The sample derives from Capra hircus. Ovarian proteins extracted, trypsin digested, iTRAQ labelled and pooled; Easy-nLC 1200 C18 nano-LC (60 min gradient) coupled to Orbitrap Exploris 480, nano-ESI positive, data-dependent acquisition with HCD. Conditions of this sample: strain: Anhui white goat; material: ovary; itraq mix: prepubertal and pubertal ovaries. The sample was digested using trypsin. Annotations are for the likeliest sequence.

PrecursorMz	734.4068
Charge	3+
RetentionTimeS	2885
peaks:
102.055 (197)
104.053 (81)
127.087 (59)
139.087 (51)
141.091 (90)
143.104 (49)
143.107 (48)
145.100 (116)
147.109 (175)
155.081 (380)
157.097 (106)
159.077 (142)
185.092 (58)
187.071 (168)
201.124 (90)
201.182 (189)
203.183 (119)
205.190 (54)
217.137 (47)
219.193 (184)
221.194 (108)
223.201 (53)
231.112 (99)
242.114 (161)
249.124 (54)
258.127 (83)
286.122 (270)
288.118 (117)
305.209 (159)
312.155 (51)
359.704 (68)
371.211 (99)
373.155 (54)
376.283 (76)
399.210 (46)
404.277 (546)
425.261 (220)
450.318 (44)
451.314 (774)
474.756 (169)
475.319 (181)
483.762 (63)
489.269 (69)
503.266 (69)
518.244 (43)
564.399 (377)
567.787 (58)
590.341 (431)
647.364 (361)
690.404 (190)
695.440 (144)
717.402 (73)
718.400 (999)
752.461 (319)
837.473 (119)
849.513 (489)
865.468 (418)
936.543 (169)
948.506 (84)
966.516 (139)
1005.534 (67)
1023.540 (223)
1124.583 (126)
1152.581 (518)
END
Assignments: 451.314 -> y1 +K[iTRAQ8plex], 564.399 -> y2 +I, 695.440 -> y3 +M, 752.461 -> y4 +G, 849.513 -> y5 +P, 425.261 -> y5++, 936.543 -> y6 +S, 404.277 -> b1 +[iTRAQ8plex]-V, 475.319 -> b2 +A, 590.341 -> b3 +N[Deamidated], 647.364 -> b4 +G, 718.400 -> b5 +A, 865.468 -> b6 +F, 966.516 -> b7 +T, 1023.540 -> b8 +G, 1152.581 -> b9 +E, 948.506 -> b7-H2O, 1005.534 -> b8-H2O, 376.283 -> a1, 690.404 -> a5, 837.473 -> a6, 1124.583 -> a9, 127.087 -> PG-CO internal, 155.081 -> PG internal, 157.097 -> SP-CO internal, 159.077 -> TG internal, 185.092 -> SP internal, 187.071 -> AN[Deamidated] internal, 201.124 -> IS internal, 231.112 -> FT-H2O internal, 242.114 -> SPG internal, 249.124 -> FT internal, 286.122 -> PGM internal, 288.118 -> TGE internal, 373.155 -> SPGM internal, 102.055 -> immonium E, 104.053 -> immonium M, 305.209 -> tag ion
Likeliest peptide: [iTRAQ8plex]-VAN[Deamidated]GAFTGEISPGMIK[iTRAQ8plex] (0.99)
PTMs: an iTRAQ 8-plex tag on the N-terminus, deamidation on N3 and an iTRAQ 8-plex tag on K16; Matched intensity: 81%; Bond coverage: 15 of 15; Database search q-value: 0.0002; Source protein: Triosephosphate isomerase (TPI1, A0A452ET55); Protein positions: 116-131; Taxon: Capra hircus